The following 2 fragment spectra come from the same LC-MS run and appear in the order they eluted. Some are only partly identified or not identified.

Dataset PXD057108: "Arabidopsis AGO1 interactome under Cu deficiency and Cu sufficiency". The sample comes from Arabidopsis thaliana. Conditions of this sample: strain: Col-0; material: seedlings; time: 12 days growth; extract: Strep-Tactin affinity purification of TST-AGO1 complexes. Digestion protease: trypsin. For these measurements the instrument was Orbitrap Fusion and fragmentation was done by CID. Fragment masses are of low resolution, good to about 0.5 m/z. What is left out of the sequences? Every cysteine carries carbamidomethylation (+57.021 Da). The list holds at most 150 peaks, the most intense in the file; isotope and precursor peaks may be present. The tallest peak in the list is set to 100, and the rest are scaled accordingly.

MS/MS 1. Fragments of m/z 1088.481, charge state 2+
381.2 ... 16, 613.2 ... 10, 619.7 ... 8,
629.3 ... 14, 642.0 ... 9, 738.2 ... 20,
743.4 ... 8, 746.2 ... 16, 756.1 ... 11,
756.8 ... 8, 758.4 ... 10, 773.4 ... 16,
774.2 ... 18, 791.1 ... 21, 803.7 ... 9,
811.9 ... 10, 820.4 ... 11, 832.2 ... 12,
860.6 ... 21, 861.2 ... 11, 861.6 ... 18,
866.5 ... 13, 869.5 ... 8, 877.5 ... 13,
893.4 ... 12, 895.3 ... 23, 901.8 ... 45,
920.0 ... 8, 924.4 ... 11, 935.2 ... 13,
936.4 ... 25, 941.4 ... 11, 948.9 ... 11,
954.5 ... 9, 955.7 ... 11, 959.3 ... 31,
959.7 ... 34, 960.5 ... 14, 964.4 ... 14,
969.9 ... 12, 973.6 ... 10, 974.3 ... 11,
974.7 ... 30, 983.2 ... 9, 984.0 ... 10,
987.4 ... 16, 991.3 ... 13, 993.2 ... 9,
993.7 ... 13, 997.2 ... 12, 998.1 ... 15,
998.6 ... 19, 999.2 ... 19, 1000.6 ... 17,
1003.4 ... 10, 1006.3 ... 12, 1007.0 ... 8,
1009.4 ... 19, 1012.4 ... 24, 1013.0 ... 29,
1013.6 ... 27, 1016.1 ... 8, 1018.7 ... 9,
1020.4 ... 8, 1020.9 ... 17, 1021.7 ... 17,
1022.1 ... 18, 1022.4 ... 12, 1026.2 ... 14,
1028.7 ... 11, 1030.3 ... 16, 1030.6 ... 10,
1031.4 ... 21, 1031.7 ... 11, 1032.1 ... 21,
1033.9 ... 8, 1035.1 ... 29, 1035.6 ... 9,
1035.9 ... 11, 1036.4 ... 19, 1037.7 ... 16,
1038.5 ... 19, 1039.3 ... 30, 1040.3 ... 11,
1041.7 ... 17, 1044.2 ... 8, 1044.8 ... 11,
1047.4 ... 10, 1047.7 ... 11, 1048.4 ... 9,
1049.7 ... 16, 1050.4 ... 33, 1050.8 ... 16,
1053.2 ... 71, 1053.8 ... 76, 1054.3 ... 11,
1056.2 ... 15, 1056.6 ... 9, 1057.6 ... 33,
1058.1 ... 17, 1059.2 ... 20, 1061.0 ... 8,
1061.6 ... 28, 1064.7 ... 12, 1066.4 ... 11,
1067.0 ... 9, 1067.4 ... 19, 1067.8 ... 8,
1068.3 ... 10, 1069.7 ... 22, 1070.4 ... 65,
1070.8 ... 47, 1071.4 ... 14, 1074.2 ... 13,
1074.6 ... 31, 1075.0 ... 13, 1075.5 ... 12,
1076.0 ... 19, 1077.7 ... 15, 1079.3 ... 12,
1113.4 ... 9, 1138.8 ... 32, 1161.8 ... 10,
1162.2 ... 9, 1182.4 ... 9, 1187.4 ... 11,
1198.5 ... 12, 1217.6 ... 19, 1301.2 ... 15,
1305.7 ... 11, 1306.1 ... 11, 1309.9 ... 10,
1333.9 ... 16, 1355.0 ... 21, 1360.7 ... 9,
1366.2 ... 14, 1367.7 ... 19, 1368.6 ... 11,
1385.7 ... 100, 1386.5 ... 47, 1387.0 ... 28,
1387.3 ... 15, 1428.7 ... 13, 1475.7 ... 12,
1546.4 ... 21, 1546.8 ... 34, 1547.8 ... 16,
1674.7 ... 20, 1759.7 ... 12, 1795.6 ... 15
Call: GTGTANQ[+0.9840]CPTIDGGSETFSFK (confidence 50%) or GTGTAN[+0.9840]QCPTIDGGSETFSFK (confidence 20%)
Peak assignments for the first candidate: 381.2 [y3+], 629.3 [y5+], 758.4 [y6+], 959.7 [y9+], 960.5 [y9+ 13C], 1074.6 [y10+], 1217.6 [b12+], 1385.7 [y13+], 1386.5 [y13+ 13C], 1674.7 [y15+]

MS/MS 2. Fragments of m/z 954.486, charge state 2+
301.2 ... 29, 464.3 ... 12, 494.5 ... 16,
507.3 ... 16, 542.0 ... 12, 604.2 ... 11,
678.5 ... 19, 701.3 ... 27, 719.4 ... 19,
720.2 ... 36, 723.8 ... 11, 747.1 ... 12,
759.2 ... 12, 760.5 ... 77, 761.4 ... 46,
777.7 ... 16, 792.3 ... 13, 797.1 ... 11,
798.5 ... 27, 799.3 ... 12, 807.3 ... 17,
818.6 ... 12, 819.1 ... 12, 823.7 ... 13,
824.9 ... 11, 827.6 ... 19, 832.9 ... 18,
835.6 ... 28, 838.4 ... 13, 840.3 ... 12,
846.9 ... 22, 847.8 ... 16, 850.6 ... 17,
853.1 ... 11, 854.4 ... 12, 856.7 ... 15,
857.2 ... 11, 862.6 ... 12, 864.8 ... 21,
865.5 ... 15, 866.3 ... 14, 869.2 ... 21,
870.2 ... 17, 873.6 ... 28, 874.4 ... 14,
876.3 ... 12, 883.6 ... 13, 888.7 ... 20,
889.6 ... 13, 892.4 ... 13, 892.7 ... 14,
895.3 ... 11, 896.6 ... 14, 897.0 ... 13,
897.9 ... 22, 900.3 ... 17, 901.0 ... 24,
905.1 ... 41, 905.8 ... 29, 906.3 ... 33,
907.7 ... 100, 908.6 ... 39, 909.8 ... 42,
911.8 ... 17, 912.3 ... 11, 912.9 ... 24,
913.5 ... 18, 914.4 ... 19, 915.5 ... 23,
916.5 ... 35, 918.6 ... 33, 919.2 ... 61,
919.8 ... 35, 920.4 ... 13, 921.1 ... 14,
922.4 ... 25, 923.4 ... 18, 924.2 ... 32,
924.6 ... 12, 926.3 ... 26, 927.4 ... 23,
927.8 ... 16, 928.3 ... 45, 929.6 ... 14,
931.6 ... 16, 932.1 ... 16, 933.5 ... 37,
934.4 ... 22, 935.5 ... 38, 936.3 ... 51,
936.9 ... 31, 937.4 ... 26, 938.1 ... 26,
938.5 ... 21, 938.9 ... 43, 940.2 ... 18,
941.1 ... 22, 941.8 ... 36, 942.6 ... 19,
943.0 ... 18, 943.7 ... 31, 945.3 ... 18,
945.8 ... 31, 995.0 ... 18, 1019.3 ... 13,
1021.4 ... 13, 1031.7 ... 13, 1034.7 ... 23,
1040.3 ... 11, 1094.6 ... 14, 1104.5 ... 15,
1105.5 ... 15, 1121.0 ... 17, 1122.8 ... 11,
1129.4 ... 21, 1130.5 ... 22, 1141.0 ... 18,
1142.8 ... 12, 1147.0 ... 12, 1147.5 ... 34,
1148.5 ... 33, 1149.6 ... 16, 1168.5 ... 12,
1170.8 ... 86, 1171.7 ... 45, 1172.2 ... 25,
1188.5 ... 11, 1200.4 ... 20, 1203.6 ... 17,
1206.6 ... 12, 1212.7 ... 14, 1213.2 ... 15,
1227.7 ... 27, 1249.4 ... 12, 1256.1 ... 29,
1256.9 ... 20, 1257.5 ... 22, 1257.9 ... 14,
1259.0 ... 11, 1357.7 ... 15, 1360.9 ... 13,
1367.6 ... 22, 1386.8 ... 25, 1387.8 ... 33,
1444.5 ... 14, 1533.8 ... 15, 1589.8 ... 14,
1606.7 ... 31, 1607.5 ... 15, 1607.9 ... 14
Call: ASNTFSEPLSLPQAYPGK via the M+1 peak (confidence 80%)
Peak assignments: 301.2 [y3+], 464.3 [y4+], 719.4 [b7-H2O+], 720.2 [b7-NH3+], 760.5 [y7+], 761.4 [y7+ 13C], 873.6 [y8+], 874.4 [y8+ 13C], 918.6 [y17++], 945.8 [prec-NH3++], 1130.5 [b11-NH3+], 1147.5 [b11+], 1170.8 [y11+], 1171.7 [y11+ 13C], 1386.8 [y13+], 1533.8 [y14+], 1589.8 [b15-NH3+], 1606.7 [b15+], 1607.5 [b15+ 13C]